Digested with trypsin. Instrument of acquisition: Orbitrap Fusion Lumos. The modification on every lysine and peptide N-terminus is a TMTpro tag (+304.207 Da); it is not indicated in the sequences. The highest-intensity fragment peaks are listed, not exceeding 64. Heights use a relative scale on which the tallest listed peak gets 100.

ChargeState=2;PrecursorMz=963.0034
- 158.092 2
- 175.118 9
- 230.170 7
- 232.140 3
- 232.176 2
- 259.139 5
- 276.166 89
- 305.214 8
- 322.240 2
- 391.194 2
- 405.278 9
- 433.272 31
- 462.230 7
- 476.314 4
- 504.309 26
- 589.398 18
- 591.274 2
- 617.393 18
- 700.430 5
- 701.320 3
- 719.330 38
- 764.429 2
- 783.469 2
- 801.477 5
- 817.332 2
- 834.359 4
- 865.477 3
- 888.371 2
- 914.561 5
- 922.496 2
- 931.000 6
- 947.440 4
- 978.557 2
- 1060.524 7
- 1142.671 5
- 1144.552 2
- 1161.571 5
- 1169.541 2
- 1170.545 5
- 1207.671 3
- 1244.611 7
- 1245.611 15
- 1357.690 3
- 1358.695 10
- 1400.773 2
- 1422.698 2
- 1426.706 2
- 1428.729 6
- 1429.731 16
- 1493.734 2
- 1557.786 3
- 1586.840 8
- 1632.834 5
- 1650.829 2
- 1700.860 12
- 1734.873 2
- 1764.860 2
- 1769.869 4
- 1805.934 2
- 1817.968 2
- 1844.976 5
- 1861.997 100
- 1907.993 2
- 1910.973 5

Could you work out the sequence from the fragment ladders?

Precursor: m/z 963.0034; charge: 2+; neutral mass: 1923.992 Da.

Reading from the C-terminal end, the y series starts at water plus a proton (19.018):
y1 175.118: +156.100 = R
y2 276.166: +101.048 = T
y3 391.194: +115.028 = D
y4 462.230: +71.036 = A
y5 591.274: +129.044 = E
y6 719.330: +128.056 = Q
y7 834.359: +115.029 = D
y8 947.440: +113.081 = L/I
y9 1060.524: +113.084 = L/I
y10 1161.571: +101.047 = T
Going from the last y ion to the whole peptide (MH+): 763.43 = an unresolved gap

Reading from the N-terminal end, the b series starts at a proton (1.007):
b1 433.272: +432.265 = Q with the terminal +304.21
b2 504.309: +71.037 = A
b3 617.393: +113.084 = L/I
b4 764.429: +147.036 = M(+15.99)
b5 865.477: +101.048 = T
b6 978.557: +113.080 = L/I

This spectrum was matched to QAIM[+15.9949]TILDQEADTR, which has a computed mass of 1923.990 Da. Note that the steps do not separate L from I.

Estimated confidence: 0.99
Peak assignments: 158.092 y1-NH3 | 175.118 y1 | 259.139 y2-NH3 | 276.166 y2 | 305.214 whole tag | 391.194 y3 | 405.278 a1 | 433.272 b1 | 462.230 y4 | 476.314 a2 | 504.309 b2 | 589.398 a3 | 591.274 y5 | 617.393 b3 | 700.430 b4-CH4SO | 701.320 y6-H2O | 719.330 y6 | 764.429 b4 | 801.477 b5-CH4SO | 817.332 y7-NH3 | 834.359 y7 | 865.477 b5 | 914.561 b6-CH4SO | 931.000 parent-CH4SO^2+ | 947.440 y8 | 978.557 b6 | 1060.524 y9 | 1142.671 b8-CH4SO | 1144.552 y10-NH3 | 1161.571 y10 | 1244.611 y11-CH4SO | 1357.690 y12-CH4SO | 1428.729 y13-CH4SO